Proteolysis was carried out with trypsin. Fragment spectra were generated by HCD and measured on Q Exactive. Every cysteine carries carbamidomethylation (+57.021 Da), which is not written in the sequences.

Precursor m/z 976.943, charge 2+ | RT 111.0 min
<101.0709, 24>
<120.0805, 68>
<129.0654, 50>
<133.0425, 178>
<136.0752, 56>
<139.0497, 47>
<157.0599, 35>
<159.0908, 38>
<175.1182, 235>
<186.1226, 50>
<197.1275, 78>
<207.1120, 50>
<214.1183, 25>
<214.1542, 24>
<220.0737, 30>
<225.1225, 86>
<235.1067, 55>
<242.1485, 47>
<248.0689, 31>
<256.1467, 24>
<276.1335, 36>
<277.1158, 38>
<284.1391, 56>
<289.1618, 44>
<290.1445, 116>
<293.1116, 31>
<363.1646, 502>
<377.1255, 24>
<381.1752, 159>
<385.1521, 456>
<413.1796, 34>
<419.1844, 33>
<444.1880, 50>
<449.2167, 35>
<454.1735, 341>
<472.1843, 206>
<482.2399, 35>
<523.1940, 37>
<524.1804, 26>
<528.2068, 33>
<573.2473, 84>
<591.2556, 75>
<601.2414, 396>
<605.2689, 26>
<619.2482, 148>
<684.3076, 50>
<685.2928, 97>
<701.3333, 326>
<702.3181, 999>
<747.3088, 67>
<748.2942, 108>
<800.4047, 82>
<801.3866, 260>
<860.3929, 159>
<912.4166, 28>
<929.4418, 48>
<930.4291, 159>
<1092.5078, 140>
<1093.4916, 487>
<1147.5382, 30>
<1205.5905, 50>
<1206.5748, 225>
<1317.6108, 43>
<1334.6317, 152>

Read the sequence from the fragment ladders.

The neutral mass of the precursor (m/z 976.943, 2+) is 1951.871 Da.

Beginning at water plus a proton (19.018), read the y ions from the C-terminus:
y1 175.1182: +156.1004 = R
y2 290.1445: +115.0263 = D
y3 419.1844: +129.0399 = E
y4 605.2689: +186.0845 = W
y5 702.3181: +97.0492 = P
y6 801.3866: +99.0685 = V
y7 930.4291: +129.0425 = E
y8 1093.4916: +163.0625 = Y
y9 1206.5748: +113.0832 = L/I
y10 1334.6317: +128.0569 = Q
Final y -> MH+: 618.25 = residues not identified by this step

The b series is read from the N-terminus and starts from a proton (1.007):
b? 225.1225: +224.1152 = residues not identified by this step
b? 385.1521: +160.0296 = C(+57.02)
b? 472.1843: +87.0322 = S
b? 619.2482: +147.0639 = F
b? 747.3088: +128.0606 = Q
b? 860.3929: +113.0841 = L/I

Combined: <gap 224.1152>CSFQLYEVPWEDR. These steps give only the mass of each gap. L stands for leucine or isoleucine, which have the same mass.

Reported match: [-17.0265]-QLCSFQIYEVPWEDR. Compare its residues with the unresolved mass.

[-17.0265]-QL accounts for the 224.1152 gap (calc. 224.116).
Peptide mass: 1951.877 Da (calculated).

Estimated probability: 99%
Labelled peaks:
y1 +R	175.1182
y2 +D	290.1445
y3 +E	419.1844
y4 +W	605.2689
y5 +P	702.3181
y6 +V	801.3866
y7 +E	930.4291
y8 +Y	1093.4916
y9 +I	1206.5748
y10 +Q	1334.6317
b2 +[-17.0265]-QL	225.1225
b3 +C	385.1521
b4 +S	472.1843
b5 +F	619.2482
b6 +Q	747.3088
b7 +I	860.3929
y5-H2O	684.3076
y5-NH3	685.2928
y7-H2O	912.4166
y10-NH3	1317.6108
b2-H2O	207.1120
b4-H2O	454.1735
b5-H2O	601.2414
a2	197.1275
a4	444.1880
a5	591.2556
internal QI-CO	214.1542
internal CS-CO	220.0737
internal SF	235.1067
internal QI	242.1485
internal CS	248.0689
internal FQ	276.1335
internal PW	284.1391
internal YE	293.1116
internal SFQ	363.1646
internal PWE	413.1796
internal CSFQ	523.1940
internal PWED	528.2068
Q immonium	101.0709
F immonium	120.0805
C(cam) immonium	133.0425
Y immonium	136.0752
W immonium	159.0908